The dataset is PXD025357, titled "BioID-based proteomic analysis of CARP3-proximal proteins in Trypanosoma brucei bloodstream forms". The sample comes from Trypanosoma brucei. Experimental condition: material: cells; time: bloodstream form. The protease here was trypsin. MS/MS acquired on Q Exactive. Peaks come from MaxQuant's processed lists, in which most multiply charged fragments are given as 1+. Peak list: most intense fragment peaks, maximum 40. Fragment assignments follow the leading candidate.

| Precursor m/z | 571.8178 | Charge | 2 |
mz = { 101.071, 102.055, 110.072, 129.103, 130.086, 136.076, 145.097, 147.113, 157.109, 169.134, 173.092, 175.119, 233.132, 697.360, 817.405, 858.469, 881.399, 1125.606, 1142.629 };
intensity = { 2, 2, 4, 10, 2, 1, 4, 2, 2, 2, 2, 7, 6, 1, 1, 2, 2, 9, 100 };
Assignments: 175.119 [y1+], 858.469 [y8+], 697.360 [b6+], 157.109 [y1-H2O+], 1142.629 [p+], 101.071 [Q immonium], 102.055 [E immonium]
Suggested sequence: RQPVSEATVR (prob. 90%)
Mods: none
Precursor mass error: +0.6 ppm
Share of listed intensity explained: 72%
Neutral mass: 1141.621 Da
Residues the ladder does not order: R1-Q2, P3-E6, A7-V9